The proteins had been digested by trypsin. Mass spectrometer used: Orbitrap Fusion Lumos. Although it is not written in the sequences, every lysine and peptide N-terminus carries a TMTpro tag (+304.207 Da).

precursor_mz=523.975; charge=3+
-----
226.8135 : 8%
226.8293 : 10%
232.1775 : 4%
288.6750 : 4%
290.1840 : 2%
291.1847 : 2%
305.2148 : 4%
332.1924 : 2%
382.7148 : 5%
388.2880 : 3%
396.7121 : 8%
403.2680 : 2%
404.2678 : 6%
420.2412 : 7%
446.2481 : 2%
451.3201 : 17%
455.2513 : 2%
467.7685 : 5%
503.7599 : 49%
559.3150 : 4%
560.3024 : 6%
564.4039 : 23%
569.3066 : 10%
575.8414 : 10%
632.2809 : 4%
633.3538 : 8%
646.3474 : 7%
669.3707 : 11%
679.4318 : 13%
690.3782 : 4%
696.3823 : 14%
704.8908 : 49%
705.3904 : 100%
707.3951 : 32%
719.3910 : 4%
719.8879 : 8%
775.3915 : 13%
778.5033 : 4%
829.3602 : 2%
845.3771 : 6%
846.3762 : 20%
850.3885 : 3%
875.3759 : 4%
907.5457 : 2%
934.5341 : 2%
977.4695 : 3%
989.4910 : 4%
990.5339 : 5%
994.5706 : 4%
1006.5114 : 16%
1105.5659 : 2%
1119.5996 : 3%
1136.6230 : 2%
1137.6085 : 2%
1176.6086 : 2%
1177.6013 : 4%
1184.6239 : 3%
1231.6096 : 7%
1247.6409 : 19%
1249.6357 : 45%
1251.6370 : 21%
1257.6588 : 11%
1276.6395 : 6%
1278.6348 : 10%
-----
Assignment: DRSEVDLK
P(correct): 0.99
Also possible: nothing close
Elemental formula: C55[13C]14H118N14[15N]4O22; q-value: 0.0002; Measured neutral mass: 1568.903 Da; Residues the ladder does not order: none
Marked peaks:
mz,ion
288.6750,b2 2+
305.2148,cleaved tag
332.1924,b3 2+
396.7121,b4 2+
420.2412,b1
446.2481,b5 2+
451.3201,y1
503.7599,b6 2+
559.3150,b2-NH3
560.3024,b7 2+
564.4039,y2
575.8414,y7 2+
646.3474,b3-NH3
679.4318,y3
775.3915,b4-NH3
778.5033,y4
907.5457,y5
989.4910,b6-NH3
994.5706,y6
1006.5114,b6
1119.5996,b7